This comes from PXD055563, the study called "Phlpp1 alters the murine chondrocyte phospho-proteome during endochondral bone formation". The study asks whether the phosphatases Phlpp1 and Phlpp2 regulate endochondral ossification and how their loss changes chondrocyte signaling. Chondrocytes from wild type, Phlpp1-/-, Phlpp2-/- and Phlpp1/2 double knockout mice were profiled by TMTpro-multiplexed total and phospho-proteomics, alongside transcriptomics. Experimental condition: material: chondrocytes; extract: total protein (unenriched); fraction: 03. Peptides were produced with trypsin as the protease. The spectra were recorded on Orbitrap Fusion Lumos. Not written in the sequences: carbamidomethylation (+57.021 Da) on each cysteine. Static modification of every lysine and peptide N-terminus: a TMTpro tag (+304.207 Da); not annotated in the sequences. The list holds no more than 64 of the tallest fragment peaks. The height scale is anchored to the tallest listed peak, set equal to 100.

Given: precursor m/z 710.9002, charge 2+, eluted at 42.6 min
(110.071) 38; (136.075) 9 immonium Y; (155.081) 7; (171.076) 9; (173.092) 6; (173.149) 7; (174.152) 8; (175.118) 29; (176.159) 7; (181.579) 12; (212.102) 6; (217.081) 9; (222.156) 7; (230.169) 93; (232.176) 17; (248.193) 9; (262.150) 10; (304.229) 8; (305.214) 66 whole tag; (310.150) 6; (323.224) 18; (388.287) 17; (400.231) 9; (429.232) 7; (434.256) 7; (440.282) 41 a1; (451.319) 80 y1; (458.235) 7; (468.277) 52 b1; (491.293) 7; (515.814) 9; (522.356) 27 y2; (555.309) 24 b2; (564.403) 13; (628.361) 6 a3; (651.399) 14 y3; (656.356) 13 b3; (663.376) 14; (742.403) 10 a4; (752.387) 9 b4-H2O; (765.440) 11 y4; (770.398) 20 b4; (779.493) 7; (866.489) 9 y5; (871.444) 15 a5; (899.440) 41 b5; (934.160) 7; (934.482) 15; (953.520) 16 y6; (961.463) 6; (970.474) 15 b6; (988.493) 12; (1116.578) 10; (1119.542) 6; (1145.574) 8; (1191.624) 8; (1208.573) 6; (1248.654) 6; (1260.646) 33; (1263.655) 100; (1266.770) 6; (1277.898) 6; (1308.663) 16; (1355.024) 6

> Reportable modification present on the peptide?
No modifications to list.

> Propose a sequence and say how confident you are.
{"YSTNEAK": "99%"}
Apparently also in the isolation window: WATHGEPNPVNSHPQR (3+, m/z 711.03): y1 175.118, y3 400.231, b3 663.376, y8 934.482, y10 1145.574